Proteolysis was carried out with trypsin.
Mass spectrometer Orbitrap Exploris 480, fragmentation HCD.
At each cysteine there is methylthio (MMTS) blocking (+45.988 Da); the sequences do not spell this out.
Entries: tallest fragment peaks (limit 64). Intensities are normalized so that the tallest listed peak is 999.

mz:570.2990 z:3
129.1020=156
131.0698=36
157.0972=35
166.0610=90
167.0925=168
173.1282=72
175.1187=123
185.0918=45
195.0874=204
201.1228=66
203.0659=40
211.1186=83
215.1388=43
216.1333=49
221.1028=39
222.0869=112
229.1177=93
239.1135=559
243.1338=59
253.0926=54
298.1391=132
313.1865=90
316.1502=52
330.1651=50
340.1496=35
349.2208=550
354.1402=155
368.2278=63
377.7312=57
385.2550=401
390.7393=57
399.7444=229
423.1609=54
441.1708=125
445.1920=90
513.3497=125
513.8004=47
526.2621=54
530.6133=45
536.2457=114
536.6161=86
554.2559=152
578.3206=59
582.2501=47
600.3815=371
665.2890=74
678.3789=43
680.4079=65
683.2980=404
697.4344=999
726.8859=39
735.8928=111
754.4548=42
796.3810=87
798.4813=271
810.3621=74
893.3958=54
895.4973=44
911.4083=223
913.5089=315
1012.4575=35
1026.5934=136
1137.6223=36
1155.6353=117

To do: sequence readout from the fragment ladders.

In neutral form, the 3+ precursor at m/z 570.2990 has a mass of 1707.875 Da.

With water plus a proton (19.018) as the starting point, the y ladder from the C-terminus reads:
y1 175.1187: +156.1009 = R
y3 385.2550: +210.1363 = possibly L/I + P
y4 513.3497: +128.0947 = K
y5 600.3815: +87.0318 = S
y6 697.4344: +97.0529 = P
y7 798.4813: +101.0469 = T
y8 913.5089: +115.0276 = D
y9 1026.5934: +113.0845 = L/I
y10 1155.6353: +129.0419 = E
From the last y ion to the intact peptide (MH+): 553.25 = an unread stretch

The b ions, taken from the N-terminus, build up from a proton (1.007):
b2 239.1135: +238.1062 = possibly H + T
b3 354.1402: +115.0267 = D
b4 441.1708: +87.0306 = S
b5 554.2559: +113.0851 = L/I
b6 683.2980: +129.0421 = E
b7 796.3810: +113.0830 = L/I
b8 911.4083: +115.0273 = D
b9 1012.4575: +101.0492 = T

Combined: <238.1062>DSLELDTPSK<210.1363>R. These steps give only the mass of each gap. Read L as L or I.

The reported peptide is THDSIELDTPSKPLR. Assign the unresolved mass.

TH weighs 238.107, for the gap of 238.1062.
PL weighs 210.137, for the gap of 210.1363.
Peptide mass: 1707.879 Da (calculated).

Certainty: 0.99
Labelled peaks:
  157.0972 int. PS-CO
  173.1282 int. SI-CO
  175.1187 y1
  185.0918 int. PS
  201.1228 int. SI
  203.0659 int. DS
  211.1186 a2
  215.1388 int. IE-CO
  216.1333 int. SK
  221.1028 b2-H2O
  229.1177 int. LD
  239.1135 b2
  243.1338 int. IE
  253.0926 int. HD
  298.1391 int. DSI-H2O
  313.1865 int. PSK
  316.1502 int. DSI
  330.1651 int. SIE
  349.2208 y6 2+
  354.1402 b3
  368.2278 y3-NH3
  385.2550 y3
  390.7393 y7-H2O 2+
  399.7444 y7 2+
  423.1609 b4-H2O
  441.1708 b4
  445.1920 int. DSIE
  513.3497 y4
  513.8004 y9 2+
  526.2621 a5
  536.2457 b5-H2O
  536.6161 y14 3+
  554.2559 b5
  578.3206 y10 2+
  600.3815 y5
  665.2890 b6-H2O
  678.3789 y12 2+
  680.4079 y6-NH3
  683.2980 b6
  697.4344 y6
  726.8859 y13-H2O 2+
  735.8928 y13 2+
  796.3810 b7
  798.4813 y7
  893.3958 b8-H2O
  895.4973 y8-H2O
  911.4083 b8
  913.5089 y8
  1012.4575 b9
  1026.5934 y9
  1137.6223 y10-H2O
  1155.6353 y10